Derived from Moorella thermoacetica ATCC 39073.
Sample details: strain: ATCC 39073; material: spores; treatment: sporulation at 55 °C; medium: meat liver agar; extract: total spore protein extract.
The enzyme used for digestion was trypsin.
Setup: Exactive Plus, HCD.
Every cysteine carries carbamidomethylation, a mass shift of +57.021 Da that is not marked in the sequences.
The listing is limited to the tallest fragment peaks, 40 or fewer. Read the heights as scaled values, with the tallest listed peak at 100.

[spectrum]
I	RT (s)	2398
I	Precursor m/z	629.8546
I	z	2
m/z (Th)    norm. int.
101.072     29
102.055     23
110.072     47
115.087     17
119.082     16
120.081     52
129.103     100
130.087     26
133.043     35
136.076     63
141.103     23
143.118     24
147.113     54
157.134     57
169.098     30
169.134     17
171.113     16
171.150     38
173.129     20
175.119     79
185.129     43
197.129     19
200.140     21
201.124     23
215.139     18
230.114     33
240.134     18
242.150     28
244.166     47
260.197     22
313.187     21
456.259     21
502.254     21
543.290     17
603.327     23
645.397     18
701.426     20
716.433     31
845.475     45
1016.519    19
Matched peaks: 147.11 -> y1 +K | 260.20 -> y2 +L | 645.40 -> y6 | 716.43 -> y7 +A | 845.48 -> y8 +E | 185.13 -> b2 +AL | 129.10 -> y1-H2O | 130.09 -> y1-NH3 | 157.13 -> a2 | 230.11 -> internal ASA | 101.07 -> Q immonium | 102.06 -> E immonium
Sequences that fit:
1) ALTQEASANILK [0.99]
Modifications: none
Theoretical neutral mass: 1257.6929 Da
Explained intensity: 38%
Protein's organism: Neomoorella thermoacetica
Precursor neutral mass: 1257.695 Da